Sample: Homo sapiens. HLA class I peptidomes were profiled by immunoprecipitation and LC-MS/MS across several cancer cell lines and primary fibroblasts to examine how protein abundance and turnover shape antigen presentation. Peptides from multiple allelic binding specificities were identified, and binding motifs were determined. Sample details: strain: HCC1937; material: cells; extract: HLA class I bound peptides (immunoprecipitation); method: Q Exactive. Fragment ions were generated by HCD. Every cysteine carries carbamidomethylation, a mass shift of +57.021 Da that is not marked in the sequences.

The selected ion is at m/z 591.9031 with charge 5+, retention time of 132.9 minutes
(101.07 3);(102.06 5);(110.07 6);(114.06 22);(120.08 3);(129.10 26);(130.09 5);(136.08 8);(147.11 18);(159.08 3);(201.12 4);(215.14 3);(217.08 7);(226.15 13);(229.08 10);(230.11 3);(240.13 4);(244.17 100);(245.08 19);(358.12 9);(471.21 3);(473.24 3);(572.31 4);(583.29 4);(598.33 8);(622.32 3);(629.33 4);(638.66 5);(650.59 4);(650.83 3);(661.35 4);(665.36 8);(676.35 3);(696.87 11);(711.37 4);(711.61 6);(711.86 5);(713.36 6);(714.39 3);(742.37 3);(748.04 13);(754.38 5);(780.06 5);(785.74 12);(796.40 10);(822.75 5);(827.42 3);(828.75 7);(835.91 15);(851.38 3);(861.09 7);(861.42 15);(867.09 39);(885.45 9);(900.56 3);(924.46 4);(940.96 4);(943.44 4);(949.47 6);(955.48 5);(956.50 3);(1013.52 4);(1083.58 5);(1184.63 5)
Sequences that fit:
  (ac)-ADELSEKQVYDAHTKEIDLVNRDPK (confidence 90%)
PTMs: acetylation on the N-terminus
Explained intensity: 46%
Bonds covered: 11 of 24
Protein's organism: Homo sapiens
Order not shown by the fragments: S5-Q8, Y10-H13, T14-I17, D18-V20, N21-D23
Matched peaks:
ion	m/z
immonium Q	101.07
immonium E	102.06
immonium H	110.07
b(1)	114.06
y(1)-18	129.10
y(1)-17	130.09
immonium Y	136.08
y(1)	147.11
y(2)-18	226.15
b(2)	229.08
y(2)	244.17
b(3)	358.12
b(4)	471.21
int(SEKQ)	473.24
y(5)	629.33
y(16)^3+	638.66
y(6)-17	711.37
y(12)^2+	714.39
b(8)	943.44
y(8)	956.50